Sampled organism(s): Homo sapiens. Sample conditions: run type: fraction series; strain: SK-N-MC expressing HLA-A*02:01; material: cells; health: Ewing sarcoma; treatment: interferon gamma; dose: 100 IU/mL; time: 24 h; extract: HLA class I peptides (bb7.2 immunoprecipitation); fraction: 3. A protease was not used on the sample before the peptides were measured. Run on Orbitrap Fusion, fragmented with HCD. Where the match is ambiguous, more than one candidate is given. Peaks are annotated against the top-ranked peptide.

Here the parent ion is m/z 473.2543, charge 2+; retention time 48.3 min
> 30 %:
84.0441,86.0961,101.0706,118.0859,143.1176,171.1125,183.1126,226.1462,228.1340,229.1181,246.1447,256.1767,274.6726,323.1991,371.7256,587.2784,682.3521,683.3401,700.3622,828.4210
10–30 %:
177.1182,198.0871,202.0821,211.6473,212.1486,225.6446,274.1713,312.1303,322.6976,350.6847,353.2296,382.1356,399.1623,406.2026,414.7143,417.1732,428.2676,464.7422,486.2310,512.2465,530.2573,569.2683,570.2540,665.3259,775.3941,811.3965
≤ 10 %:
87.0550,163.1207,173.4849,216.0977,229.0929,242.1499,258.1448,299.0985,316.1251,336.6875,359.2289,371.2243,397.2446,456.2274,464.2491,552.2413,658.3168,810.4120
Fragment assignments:
118.0859: y1+ +V
246.1447: y2+ +Q
359.2289: y3+ +I
775.3941: y7+
171.1125: b2+ +AV
258.1448: b3+ +S
486.2310: b5+ +NN
587.2784: b6+ +T
700.3622: b7+ +I
828.4210: b8+ +Q
228.1340: y2-H2O+
229.1181: y2-NH3+
569.2683: b6-H2O+
570.2540: b6-NH3+
682.3521: b7-H2O+
683.3401: b7-NH3+
810.4120: b8-H2O+
811.3965: b8-NH3+
143.1176: a2+
464.2491: precursor-H2O++
464.7422: precursor-NH3++
198.0871: int(NT-H2O)
202.0821: int(SN)
216.0977: int(NT)
229.0929: int(NN)
242.1499: int(IQ)
316.1251: int(SNN)
417.1732: int(SNNT)
84.0441: imm Q-NH3
86.0961: imm L/I
87.0550: imm N
101.0706: imm Q
Putative peptide: AVSNNTIQV (prob. 0.99)
Modifications: none; Molecular formula: C39H68N12O15; Calculated monoisotopic mass: 944.4927 Da; Mass error: +1.4 ppm; Explained intensity: 64%; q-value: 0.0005; Source protein: WD repeat and HMG-box DNA-binding protein 1 (WDHD1, O75717); Protein positions: 70-78; Measured neutral mass: 944.494 Da